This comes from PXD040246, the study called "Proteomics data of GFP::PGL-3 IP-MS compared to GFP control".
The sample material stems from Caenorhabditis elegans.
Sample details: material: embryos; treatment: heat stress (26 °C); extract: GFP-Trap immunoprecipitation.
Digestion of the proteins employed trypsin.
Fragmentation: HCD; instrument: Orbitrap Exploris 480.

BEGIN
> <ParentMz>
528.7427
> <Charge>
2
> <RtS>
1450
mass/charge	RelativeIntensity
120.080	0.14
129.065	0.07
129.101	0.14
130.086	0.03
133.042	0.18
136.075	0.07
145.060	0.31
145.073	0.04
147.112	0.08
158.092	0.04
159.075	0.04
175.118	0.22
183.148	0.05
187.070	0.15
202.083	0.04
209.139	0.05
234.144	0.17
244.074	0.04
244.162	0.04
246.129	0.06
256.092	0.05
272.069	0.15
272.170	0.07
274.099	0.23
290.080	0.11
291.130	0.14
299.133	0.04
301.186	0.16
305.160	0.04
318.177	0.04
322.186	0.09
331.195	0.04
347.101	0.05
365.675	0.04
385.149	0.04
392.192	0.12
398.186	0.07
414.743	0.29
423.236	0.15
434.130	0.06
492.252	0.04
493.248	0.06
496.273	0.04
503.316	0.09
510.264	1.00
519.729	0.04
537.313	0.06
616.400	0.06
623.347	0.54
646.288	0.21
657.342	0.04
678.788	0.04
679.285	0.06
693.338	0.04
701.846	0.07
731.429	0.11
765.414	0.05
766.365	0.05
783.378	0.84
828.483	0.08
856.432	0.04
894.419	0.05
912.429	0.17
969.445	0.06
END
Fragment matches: y1 175.118 | y2 322.186 | y3 423.236 | y4 510.264 | y5 623.347 | y6 783.378 | y6 2+ 392.192 | y8 969.445 | b2 145.060 | b3 274.099 | b4 434.130 | y1-NH3 158.092 | y2-NH3 305.160 | y4-H2O 492.252 | b3-H2O 256.092 | internal GE-CO 159.075 | internal GE 187.070 | internal EC(cam)-H2O 272.069 | internal EC(cam) 290.080 | internal GEC(cam) 347.101 | imm(F) 120.080 | imm(C(cam)) 133.042
Best match: SGEC(cam)LSTFR, probability 99%
Formula: C43H69N13O16S
Precursor error: +0.2 ppm
Share of listed intensity explained: 59%
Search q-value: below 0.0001
From protein: Smu-1 suppressor of mec-8 and unc-52 protein (smu-1, G5EEG7)
Residues: 380-388
Stretches of unproven order: none